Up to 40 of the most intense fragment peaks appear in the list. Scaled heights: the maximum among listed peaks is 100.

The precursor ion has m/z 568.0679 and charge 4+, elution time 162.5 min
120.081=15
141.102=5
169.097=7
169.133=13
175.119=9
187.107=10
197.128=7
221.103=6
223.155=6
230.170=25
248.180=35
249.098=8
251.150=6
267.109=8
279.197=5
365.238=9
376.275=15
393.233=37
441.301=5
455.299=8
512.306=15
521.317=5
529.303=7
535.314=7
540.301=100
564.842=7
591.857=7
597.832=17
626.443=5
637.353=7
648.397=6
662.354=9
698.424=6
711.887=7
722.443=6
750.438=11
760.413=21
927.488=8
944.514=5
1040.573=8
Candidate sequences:
#1 [TMT6plex]-YFPIPVEHLEEEIRIR: 99%
Mods: a TMT 6/10/11-plex tag on the N-terminus | Monoisotopic mass: 2268.2469 Da | Share of listed intensity explained: 73% | Cleavages seen: 11 of 15 | From protein: Receptor-type tyrosine-protein phosphatase epsilon (PTPRE, P23469) | Protein positions: 112-127
Ion assignments:
120.081 immonium F
169.133 PV-CO internal
175.119 y1
197.128 PV internal
223.155 HL-CO internal
230.170 cleaved tag
249.098 EH-H2O internal
251.150 HL internal
267.109 EH internal
279.197 y4^2+
365.238 a1
393.233 b1
512.306 a2
529.303 y8^2+
540.301 b2
597.832 y9^2+
637.353 b3
662.354 y10^2+
711.887 y11^2+
722.443 a4
750.438 b4
760.413 y12^2+
927.488 y7-NH3
944.514 y7
1040.573 y8-NH3

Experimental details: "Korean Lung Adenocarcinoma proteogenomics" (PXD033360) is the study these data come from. The sample was obtained from Homo sapiens. Sample details: material: lung tissue; clinical group: never-smoker lung adenocarcinoma without EGFR or ALK alteration; extract: tryptic peptides, high-pH reversed-phase fraction, global proteome; fraction: 21. The peptides come from proteins digested with trypsin. The fragmentation method was HCD, and the measurements were made on Q Exactive.